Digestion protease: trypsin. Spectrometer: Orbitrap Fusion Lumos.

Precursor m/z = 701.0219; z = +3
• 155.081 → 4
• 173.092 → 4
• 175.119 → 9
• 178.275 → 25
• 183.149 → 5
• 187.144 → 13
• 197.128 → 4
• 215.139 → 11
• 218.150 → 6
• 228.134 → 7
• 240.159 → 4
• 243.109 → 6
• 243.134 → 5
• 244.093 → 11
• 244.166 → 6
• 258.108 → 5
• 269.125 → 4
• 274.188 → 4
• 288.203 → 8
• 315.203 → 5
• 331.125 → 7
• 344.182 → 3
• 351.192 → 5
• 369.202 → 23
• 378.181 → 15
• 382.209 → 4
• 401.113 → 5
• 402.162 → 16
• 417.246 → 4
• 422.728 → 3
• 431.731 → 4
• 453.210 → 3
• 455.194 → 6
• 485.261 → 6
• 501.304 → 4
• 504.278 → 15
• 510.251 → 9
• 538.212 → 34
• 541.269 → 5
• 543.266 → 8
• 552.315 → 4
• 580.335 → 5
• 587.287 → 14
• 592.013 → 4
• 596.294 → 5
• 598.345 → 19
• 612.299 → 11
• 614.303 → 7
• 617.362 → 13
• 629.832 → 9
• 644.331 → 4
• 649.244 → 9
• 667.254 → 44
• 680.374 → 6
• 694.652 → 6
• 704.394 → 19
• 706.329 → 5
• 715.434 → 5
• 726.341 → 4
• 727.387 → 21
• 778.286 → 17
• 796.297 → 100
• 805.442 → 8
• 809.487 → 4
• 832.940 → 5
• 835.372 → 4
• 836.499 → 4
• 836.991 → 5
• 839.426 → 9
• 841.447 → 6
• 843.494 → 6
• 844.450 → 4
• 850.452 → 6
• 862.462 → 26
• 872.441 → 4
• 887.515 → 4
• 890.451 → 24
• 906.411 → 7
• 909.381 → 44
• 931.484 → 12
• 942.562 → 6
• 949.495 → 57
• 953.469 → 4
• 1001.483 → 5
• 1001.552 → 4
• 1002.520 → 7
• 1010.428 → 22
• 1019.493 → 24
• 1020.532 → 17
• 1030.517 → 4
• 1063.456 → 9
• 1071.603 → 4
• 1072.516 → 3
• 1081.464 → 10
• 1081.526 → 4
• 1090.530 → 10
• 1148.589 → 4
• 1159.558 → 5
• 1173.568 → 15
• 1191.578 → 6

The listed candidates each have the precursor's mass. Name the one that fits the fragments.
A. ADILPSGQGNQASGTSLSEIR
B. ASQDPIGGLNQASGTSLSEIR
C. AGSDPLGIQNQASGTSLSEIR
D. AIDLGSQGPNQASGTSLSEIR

Selected: B, ASQDPIGGLNQASGTSLSEIR. Matched b and y ion counts: 15 for A, 19 for B, 17 for C and 15 for D.

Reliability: very high
Peak identities:
y1 175.119
y2 288.203
y3 417.246
y4 504.278
y5 617.362
y6 704.394
y7 805.442
y8 862.462
y8^2 431.731
y9 949.495
y10 1020.532
y11 1148.589
y17^2 850.452
b4 402.162
b6 612.299
b8 726.341
b9 839.426
b10 953.469
b11 1081.526
y8-H2O 844.450
y8-H2O^2 422.728
y9-H2O 931.484
y10-H2O 1002.520
y17-H2O^2 841.447
b3-H2O 269.125
int(IGG) 228.134
int(SQD) 331.125
int(PIGGLN) 552.315